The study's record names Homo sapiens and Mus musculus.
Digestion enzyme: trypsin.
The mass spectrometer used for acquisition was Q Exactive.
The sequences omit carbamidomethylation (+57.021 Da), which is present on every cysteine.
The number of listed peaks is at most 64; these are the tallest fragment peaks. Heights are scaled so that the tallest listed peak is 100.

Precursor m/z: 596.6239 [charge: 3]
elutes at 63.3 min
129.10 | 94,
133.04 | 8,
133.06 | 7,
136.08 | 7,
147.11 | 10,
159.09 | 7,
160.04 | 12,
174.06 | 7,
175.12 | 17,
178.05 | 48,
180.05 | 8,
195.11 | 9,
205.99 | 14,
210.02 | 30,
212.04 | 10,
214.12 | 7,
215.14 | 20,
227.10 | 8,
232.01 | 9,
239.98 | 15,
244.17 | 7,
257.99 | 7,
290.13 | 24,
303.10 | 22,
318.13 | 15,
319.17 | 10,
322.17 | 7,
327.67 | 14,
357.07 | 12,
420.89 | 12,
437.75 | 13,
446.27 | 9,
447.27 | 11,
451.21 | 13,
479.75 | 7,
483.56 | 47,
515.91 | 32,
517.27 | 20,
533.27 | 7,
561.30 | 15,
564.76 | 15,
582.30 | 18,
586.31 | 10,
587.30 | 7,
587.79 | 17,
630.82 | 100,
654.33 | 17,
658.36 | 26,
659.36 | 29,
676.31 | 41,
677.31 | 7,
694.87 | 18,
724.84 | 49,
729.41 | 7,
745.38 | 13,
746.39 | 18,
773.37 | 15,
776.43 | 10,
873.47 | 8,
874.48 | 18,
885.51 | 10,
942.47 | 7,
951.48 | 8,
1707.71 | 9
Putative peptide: ELPPPEDDQLHSSAPR [90%]
Chemical formula: C76H118N22O28; Calculated mass: 1786.8486 Da; Error: +0.7 ppm; Intensity explained: 25%; Bonds covered: 6 of 15; Observed mass: 1786.850 Da
Peak identities: y1 = 175.12, y5 = 517.27, y6 = 654.33, y6^2 = 327.67, y12^2 = 676.31, y13^2 = 724.84, y13^3 = 483.56, y14^2 = 773.37, y14^3 = 515.91, b3-H2O = 322.17, a2 = 215.14